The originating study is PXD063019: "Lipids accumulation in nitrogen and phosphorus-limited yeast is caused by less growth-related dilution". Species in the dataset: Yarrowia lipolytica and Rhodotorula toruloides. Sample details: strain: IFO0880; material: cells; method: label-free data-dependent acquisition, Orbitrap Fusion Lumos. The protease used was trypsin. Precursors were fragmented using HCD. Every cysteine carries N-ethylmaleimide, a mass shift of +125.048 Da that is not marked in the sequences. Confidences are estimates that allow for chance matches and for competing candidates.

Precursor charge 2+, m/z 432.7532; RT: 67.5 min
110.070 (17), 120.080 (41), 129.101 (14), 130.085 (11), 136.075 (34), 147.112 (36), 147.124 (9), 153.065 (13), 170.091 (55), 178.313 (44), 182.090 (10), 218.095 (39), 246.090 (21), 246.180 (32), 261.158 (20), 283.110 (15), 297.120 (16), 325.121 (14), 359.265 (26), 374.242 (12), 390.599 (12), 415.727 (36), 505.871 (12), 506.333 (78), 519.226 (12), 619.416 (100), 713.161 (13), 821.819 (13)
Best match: NMLFLVK
Conf.: almost certain
Could also be: n/a
Modifications: none
Elemental formula: C41H69N9O9S
Precursor mass error: -2.4 ppm
Explained intensity: 57%
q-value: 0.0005
Order not fixed by the main ion series: N1-M2
Assigned peaks: [(619.416, "y5"), (506.333, "y4"), (120.080, "imm. F"), (218.095, "a2"), (147.112, "y1"), (246.180, "y2"), (359.265, "y3"), (246.090, "b2"), (261.158, "LF internal"), (129.101, "y1-18"), (374.242, "LFL internal"), (130.085, "y1-17")]